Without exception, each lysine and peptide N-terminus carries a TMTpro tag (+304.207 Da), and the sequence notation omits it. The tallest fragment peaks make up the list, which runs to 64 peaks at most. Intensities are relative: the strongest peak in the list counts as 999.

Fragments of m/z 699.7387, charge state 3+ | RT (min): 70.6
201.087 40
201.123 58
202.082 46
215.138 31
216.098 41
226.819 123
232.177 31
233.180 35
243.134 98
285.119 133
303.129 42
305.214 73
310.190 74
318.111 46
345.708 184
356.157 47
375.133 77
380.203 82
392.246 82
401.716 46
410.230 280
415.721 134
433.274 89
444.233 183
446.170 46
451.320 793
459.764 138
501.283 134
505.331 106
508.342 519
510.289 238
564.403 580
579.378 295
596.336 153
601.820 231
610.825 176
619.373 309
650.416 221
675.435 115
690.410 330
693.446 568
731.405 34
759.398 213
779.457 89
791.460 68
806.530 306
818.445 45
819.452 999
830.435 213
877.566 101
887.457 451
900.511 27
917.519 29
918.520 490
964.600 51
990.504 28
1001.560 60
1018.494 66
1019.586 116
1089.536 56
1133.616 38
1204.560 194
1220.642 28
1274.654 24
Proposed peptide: SINAEVTNSAIELK
ID confidence: almost certain
Modifications: only the fixed ones
Elemental formula: C79[13C]14H159N19[15N]4O30
Monoisotopic mass: 2096.1974 Da
Error: -1.5 ppm
Share of listed intensity explained: 53%
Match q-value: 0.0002
Ion assignments: AE internal 201.087; VT internal 201.123; NS internal 202.082; IE-CO internal 215.138; TN internal 216.098; IE internal 243.134; TNS-H2O internal 285.119; TNS internal 303.129; whole tag 305.214; b1 392.246; y1 451.320; b2 505.331; y2 564.403; b3 619.373; y3-H2O 675.435; b4 690.410; y3 693.446; y11-NH3(2+) 731.405; a5 791.460; y4 806.530; b5 819.452; y5 877.566; b6-H2O 900.511; b6 918.520; y6 964.600; b7-H2O 1001.560; b8 1133.616; b9 1220.642; b10-NH3 1274.654

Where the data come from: Proteolysis: trypsin. These spectra were measured on Orbitrap Fusion Lumos.